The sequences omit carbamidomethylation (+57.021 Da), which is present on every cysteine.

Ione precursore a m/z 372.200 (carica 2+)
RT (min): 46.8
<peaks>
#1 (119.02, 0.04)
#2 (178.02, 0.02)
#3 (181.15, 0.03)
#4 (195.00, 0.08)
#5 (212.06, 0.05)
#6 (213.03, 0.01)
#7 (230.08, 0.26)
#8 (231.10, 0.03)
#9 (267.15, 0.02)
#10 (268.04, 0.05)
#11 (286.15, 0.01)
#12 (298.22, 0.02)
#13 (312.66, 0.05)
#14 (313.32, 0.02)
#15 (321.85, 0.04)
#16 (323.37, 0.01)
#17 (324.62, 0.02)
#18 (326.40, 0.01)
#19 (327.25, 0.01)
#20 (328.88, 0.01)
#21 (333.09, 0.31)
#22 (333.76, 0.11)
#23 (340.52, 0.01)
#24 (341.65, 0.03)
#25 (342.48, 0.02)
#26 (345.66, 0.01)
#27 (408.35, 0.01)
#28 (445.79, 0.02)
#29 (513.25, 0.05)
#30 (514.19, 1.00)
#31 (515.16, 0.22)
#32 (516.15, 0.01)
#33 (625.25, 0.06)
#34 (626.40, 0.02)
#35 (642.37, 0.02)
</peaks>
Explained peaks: none made
Possible peptides: not identified
Observed mass: 742.385 Da

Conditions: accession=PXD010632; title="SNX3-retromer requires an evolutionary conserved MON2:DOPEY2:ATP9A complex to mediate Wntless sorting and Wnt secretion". Species of origin: Homo sapiens. The sample: strain: RPE-1; material: cell lysate; extract: GFP nanotrap immunoprecipitation; silac channels: GFP (light), GFP-SNX3 (medium), GFP-SNX12 (heavy). Enzymatic digestion was performed using trypsin. The fragmentation method was CID, and the measurements were made on LTQ Orbitrap Velos. Fragment m/z values are accurate only to about 0.5.